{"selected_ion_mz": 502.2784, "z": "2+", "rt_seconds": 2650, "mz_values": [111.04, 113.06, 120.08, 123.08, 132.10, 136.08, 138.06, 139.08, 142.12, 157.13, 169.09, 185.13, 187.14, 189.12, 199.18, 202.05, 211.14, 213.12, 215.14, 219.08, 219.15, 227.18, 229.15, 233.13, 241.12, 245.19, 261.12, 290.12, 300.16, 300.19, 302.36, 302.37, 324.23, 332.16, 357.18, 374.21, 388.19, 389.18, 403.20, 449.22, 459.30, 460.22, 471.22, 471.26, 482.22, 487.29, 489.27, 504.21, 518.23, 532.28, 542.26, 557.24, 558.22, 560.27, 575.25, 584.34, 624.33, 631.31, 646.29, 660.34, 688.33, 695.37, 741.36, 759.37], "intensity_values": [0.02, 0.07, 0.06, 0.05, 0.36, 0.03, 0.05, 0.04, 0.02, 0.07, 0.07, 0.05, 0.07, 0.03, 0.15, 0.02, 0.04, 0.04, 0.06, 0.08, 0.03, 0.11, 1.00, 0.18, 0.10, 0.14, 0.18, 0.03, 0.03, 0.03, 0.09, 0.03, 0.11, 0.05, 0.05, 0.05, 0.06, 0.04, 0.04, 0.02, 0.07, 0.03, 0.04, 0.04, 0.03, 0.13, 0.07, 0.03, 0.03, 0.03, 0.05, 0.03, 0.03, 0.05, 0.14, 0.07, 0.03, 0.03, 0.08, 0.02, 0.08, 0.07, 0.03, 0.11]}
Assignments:
132.10	y1 +L
245.19	y2 +I
219.08	b2 +AM(ox)
332.16	b3 +L
460.22	b4 +Q
575.25	b5 +D
688.33	b6 +I
759.37	b7 +A
227.18	y2-H2O
557.24	b5-H2O
558.22	b5-NH3
624.33	b6-CH4SO
695.37	b7-CH4SO
741.36	b7-H2O
660.34	a6
300.16	int DIA
357.18	int LQD
389.18	int M(ox)LQ
504.21	int M(ox)LQD
Candidate: AM(ox)LQDIAIL
Estimated confidence: very high
Other contenders: n/a
Modifications: oxidation on M2
Chemical formula: C44H78N10O14S
Monoisotopic mass: 1002.5420 Da
Matched intensity: 29%
Backbone bonds with an ion: 7 of 8
Precursor neutral mass: 1002.542 Da

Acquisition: The sample material stems from Legionella pneumophila. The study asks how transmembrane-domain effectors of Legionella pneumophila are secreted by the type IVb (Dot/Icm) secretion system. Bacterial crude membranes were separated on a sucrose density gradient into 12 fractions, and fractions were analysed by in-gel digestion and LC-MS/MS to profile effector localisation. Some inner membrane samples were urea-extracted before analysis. The digestion used trypsin. Precursors were fragmented using HCD; instrument: Q Exactive.